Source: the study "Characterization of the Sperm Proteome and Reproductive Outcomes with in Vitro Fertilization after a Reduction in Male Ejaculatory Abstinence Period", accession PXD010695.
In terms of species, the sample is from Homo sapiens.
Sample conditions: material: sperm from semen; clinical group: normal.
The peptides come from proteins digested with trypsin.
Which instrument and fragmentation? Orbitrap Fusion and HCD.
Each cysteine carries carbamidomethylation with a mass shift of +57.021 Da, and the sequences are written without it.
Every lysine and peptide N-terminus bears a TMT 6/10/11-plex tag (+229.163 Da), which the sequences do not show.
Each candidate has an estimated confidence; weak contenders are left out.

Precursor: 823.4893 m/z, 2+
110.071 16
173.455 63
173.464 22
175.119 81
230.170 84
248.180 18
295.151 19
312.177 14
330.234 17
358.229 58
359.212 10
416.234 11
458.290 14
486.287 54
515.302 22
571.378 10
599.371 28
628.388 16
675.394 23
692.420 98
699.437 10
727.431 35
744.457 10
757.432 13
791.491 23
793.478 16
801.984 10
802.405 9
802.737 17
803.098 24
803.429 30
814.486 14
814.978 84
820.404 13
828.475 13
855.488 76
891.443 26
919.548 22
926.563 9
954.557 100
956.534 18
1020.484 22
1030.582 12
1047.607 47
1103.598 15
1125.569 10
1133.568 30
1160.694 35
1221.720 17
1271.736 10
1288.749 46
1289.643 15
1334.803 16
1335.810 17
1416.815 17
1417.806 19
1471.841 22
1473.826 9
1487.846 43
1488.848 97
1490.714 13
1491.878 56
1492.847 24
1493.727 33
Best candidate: QQLQQVPGLLHR, probability 99%
Formula: C70[13C]4H125N22[15N]O19
Theoretical neutral mass: 1644.9627 Da
Intensity explained: 58%
Bonds covered: 9 of 11
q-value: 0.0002
Protein match: Tubulin--tyrosine ligase-like protein 12 (TTLL12, Q14166)
Location: 133-144
Residues whose order the peaks leave open: P7-L9
Fragment ions:
* 110.071 = immonium H
* 175.119 = y1+
* 230.170 = whole tag
* 295.151 = y2-NH3+
* 312.177 = y2+
* 330.234 = a1+
* 358.229 = b1+
* 458.290 = a2+
* 486.287 = b2+
* 571.378 = a3+
* 599.371 = b3+
* 675.394 = y6-NH3+
* 692.420 = y6+
* 699.437 = a4+
* 727.431 = b4+
* 791.491 = y7+
* 814.486 = parent-H2O++
* 814.978 = parent-NH3++
* 855.488 = b5+
* 919.548 = y8+
* 926.563 = a6+
* 954.557 = b6+
* 1030.582 = y9-NH3+
* 1047.607 = y9+
* 1160.694 = y10+
* 1221.720 = b9+
* 1288.749 = y11+
* 1334.803 = b10+
* 1335.810 = b10+ 13C